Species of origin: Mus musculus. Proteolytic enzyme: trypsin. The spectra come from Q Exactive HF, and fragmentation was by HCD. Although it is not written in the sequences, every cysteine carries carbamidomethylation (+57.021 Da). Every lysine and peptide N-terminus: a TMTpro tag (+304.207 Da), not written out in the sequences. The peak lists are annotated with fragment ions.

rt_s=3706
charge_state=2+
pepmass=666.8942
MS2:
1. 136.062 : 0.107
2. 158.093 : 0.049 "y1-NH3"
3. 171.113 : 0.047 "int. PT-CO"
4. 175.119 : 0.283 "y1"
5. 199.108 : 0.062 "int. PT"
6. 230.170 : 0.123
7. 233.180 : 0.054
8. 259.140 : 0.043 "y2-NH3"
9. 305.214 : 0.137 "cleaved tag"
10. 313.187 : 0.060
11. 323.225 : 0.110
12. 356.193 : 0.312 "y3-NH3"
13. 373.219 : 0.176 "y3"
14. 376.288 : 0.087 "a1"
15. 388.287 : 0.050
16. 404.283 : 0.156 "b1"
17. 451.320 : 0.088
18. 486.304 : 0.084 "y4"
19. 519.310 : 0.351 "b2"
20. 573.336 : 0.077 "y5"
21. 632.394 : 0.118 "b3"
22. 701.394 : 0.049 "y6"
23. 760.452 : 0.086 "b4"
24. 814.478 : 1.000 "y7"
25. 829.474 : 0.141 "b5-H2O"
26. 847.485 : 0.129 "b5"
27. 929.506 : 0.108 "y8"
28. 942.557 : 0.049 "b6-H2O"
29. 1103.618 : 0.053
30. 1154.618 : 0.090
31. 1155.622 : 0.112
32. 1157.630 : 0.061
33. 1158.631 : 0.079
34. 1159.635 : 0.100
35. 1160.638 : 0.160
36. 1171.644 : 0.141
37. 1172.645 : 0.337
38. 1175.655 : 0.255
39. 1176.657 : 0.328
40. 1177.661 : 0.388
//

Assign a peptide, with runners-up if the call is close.
VDLQSLPTR (confidence 99%)

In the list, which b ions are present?
b1, b2, b3, b4 and b5.